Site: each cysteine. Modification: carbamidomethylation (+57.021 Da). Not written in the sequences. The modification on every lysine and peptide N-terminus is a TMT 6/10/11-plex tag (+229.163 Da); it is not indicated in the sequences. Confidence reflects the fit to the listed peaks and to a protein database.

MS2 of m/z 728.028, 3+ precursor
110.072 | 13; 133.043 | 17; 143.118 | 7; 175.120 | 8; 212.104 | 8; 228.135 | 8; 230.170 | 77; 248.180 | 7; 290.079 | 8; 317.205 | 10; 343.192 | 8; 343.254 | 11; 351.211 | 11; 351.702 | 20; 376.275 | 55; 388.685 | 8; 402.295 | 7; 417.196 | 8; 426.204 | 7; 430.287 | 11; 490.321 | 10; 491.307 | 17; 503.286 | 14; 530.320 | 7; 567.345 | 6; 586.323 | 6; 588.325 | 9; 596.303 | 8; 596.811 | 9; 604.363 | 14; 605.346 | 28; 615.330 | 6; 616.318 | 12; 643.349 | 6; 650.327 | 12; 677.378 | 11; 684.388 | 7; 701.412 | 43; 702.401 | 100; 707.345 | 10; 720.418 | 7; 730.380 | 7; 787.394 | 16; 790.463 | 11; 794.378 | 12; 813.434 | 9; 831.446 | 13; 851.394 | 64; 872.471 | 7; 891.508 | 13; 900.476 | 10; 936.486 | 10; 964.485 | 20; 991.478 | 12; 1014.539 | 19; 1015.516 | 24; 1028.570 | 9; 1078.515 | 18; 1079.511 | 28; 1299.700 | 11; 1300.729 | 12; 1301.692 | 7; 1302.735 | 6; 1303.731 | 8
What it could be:
#1 LCM[+15.9949]GSGLNLCEPNN[+0.9840]K | fairly confident
#2 LCM[+15.9949]GSGLNLCEPN[+0.9840]NK | doubtful
Localization is not certain.
PTMs: oxidation on M3 and deamidation on N14
Molecular formula: C84[13C]8H154N22[15N]2O30S3
Theoretical neutral mass: 2181.0634 Da
Matched intensity: 61%
Cleavages seen: 14 of 14
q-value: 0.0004
Measured neutral mass: 2181.062 Da
Order not fixed by the main ion series: none
Identified fragments (best match):
110.072 | 13 unassigned; 133.043 | 17 C(cam) immonium; 143.118 | 7 unassigned; 175.120 | 8 unassigned; 212.104 | 8 int. PN; 228.135 | 8 int. LN; 230.170 | 77 whole tag; 248.180 | 7 unassigned; 290.079 | 8 int. CE; 317.205 | 10 unassigned; 343.192 | 8 y4-NH3 2+; 343.254 | 11 b1; 351.211 | 11 unassigned; 351.702 | 20 y4 2+; 376.275 | 55 y1; 388.685 | 8 unassigned; 402.295 | 7 unassigned; 417.196 | 8 unassigned; 426.204 | 7 unassigned; 430.287 | 11 unassigned; 490.321 | 10 unassigned; 491.307 | 17 y2; 503.286 | 14 b2; 530.320 | 7 unassigned; 567.345 | 6 unassigned; 586.323 | 6 b3-CH4SO; 588.325 | 9 y3-NH3; 596.303 | 8 unassigned; 596.811 | 9 unassigned; 604.363 | 14 unassigned; 605.346 | 28 y3; 615.330 | 6 unassigned; 616.318 | 12 unassigned; 643.349 | 6 b4-CH4SO; 650.327 | 12 b3; 677.378 | 11 unassigned; 684.388 | 7 y4-H2O; 701.412 | 43 unassigned; 702.401 | 100 y4; 707.345 | 10 b4; 720.418 | 7 unassigned; 730.380 | 7 b5-CH4SO; 787.394 | 16 b6-CH4SO; 790.463 | 11 unassigned; 794.378 | 12 b5; 813.434 | 9 y5-H2O; 831.446 | 13 y5; 851.394 | 64 b6; 872.471 | 7 unassigned; 891.508 | 13 unassigned; 900.476 | 10 unassigned; 936.486 | 10 a7; 964.485 | 20 b7; 991.478 | 12 y6; 1014.539 | 19 unassigned; 1015.516 | 24 unassigned; 1028.570 | 9 unassigned; 1078.515 | 18 b8; 1079.511 | 28 unassigned; 1299.700 | 11 unassigned; 1300.729 | 12 unassigned; 1301.692 | 7 unassigned; 1302.735 | 6 unassigned; 1303.731 | 8 unassigned

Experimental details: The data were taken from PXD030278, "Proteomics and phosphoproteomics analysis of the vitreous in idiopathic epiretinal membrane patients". Organism: Homo sapiens. Recorded for this sample: material: vitreous humor. The peptides come from proteins digested with trypsin. Instrument used: Orbitrap Exploris 480. Fragmentation used: HCD.